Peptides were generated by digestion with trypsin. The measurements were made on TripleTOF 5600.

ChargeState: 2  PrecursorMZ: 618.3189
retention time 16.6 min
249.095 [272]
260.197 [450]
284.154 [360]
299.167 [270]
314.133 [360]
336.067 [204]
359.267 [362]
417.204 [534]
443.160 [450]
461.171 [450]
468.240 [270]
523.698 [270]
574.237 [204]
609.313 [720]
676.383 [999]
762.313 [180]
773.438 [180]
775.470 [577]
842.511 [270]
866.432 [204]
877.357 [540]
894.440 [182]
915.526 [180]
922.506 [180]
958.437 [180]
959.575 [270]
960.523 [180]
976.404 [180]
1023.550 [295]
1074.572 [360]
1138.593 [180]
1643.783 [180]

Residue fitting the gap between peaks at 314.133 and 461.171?
Difference 147.038, in line with methionine (M) with oxidation (residue mass 147.035).

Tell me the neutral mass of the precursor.
1234.623 Da, which is the difference m/z − 1.00728 multiplied by 2.

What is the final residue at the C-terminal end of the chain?
Lysine, symbol K.

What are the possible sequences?
1) PDTM(ox)VTTDVIK 90%

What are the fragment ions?
260.197 = y2 | 314.133 = b3 | 359.267 = y3 | 443.160 = b4-H2O | 461.171 = b4 | 609.313 = precursor-H2O++ | 676.383 = y6 | 775.470 = y7 | 877.357 = b8 | 922.506 = y8 | 958.437 = b9-H2O | 1023.550 = y9 | 1074.572 = y10-CH4SO

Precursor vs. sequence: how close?
Calculation gives m/z 618.3130, hence an error of +9.5 ppm.

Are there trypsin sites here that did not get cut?
No missed cleavages.

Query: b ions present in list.
b3, b4 and b8.

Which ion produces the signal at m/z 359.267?
m/z 359.267 is labelled y3, which refers to the last 3 residues (VIK), charge 1+.